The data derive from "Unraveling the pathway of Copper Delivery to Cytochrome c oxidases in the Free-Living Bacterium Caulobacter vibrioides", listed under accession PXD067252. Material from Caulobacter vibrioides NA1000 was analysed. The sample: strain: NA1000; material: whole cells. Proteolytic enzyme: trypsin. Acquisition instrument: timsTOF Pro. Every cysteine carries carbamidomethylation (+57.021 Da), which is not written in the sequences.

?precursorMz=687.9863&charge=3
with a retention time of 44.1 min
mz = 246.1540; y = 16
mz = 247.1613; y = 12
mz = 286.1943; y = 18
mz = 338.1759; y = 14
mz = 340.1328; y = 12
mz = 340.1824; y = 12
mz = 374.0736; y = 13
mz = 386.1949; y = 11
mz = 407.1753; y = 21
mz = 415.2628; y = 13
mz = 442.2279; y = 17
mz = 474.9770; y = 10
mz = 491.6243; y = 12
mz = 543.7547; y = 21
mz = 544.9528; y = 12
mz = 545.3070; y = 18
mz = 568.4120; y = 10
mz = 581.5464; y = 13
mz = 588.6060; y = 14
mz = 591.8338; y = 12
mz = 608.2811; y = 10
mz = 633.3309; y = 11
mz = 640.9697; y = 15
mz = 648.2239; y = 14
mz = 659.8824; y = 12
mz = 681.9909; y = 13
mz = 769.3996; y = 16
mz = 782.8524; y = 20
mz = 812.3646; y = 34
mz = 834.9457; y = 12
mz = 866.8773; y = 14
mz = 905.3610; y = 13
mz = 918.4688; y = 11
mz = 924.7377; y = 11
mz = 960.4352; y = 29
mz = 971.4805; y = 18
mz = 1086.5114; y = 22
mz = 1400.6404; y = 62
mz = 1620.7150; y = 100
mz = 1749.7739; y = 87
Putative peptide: AAGLEGYWQDAMHSLADAR (almost certain)
Modifications: none | Elemental formula: C89H132N26O29S | Calculated monoisotopic mass: 2060.9374 Da | Precursor error: -0.2 ppm | Matched intensity: 56% | Protein match: Omega-aminotransferase (aptA, Q9A3Q9) | Protein positions: 345-363 | Species: Caulobacter vibrioides | Residues whose order the peaks leave open: G3-L4, G6-Y7, W8-Q9, A11-M12, H13-S14, L15-D17, A18-R19
Matched peaks: {"y14": 1620.7150, "y15": 1749.7739, "y12": 1400.6404, "y17^2+": 960.4352, "y10": 1086.5114, "y10^2+": 543.7547, "int GYW": 407.1753, "y5": 545.3070, "y9": 971.4805, "b5": 442.2279, "y7": 769.3996, "y2": 246.1540, "y15-NH3^2+": 866.8773, "precursor-H2O^3+": 681.9909}